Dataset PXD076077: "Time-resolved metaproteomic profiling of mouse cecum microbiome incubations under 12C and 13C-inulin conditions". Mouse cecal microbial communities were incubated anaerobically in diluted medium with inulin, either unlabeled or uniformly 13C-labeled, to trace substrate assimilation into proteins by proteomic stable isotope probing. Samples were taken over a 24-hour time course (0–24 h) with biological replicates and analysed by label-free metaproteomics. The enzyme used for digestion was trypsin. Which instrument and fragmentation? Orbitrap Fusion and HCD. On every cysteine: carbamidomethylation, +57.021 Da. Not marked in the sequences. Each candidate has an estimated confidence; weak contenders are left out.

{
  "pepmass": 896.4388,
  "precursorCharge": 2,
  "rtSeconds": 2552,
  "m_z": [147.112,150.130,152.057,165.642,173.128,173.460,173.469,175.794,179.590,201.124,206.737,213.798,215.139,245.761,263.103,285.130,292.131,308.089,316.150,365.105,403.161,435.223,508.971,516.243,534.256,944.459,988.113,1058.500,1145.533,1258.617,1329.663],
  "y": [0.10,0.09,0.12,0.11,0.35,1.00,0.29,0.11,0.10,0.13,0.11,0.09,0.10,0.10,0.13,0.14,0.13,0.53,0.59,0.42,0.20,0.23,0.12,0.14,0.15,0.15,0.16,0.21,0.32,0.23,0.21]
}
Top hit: SIDFALSNMSNSHIQK
P(correct): 0.99
Calculated monoisotopic mass: 1790.8621 Da; Precursor error: +0.5 ppm; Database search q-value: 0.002; Precursor neutral mass: 1790.863 Da; Residues whose order the peaks leave open: S1-I2, M9-Q15
Identified fragments:
y1+	147.112
a2+	173.128
b2+	201.124
b3+	316.150
b5-H2O+	516.243
b5+	534.256
y8+	944.459
y9+	1058.500
y10+	1145.533
y11+	1258.617
y12+	1329.663